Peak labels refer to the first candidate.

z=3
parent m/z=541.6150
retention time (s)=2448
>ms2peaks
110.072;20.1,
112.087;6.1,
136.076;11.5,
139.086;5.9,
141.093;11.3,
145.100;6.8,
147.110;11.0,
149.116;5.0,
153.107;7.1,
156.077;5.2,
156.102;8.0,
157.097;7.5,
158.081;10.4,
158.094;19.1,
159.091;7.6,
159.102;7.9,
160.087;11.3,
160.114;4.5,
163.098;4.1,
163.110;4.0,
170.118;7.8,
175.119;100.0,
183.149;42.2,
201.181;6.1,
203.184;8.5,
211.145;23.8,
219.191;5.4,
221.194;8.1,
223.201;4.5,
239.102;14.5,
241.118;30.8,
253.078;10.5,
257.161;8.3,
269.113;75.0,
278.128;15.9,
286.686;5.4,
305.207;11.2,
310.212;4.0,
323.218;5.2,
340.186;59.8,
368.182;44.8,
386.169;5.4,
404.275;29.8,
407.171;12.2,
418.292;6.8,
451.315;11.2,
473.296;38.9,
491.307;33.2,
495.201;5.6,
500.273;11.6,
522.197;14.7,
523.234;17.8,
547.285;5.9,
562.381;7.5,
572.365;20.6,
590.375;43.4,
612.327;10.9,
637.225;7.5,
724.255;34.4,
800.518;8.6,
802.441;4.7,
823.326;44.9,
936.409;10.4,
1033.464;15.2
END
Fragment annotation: 175.119 (y1); 278.128 (y2); 407.171 (y3); 522.197 (y4); 637.225 (y5); 724.255 (y6); 823.326 (y7); 936.409 (y8); 1033.464 (y9); 800.518 (b5); 158.094 (y1-NH3); 572.365 (b3-H2O); 562.381 (a3); 183.149 (internal PI-CO); 211.145 (internal PI); 310.212 (internal VPI); 112.087 (R-NH3 immonium)
Proposed peptides:
1) [iTRAQ8plex]-VSVPIVSDDECR - 99%
Mods: an iTRAQ 8-plex tag on the N-terminus
Calculated mass: 1621.8288 Da
Precursor mass error: -3.5 ppm
Intensity explained: 36%
Bonds covered: 9 of 11

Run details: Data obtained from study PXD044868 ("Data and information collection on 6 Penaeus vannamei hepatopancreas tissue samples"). The sample comes from Penaeus vannamei. The proteins had been digested by trypsin. Mass spectrometer: Q Exactive HF.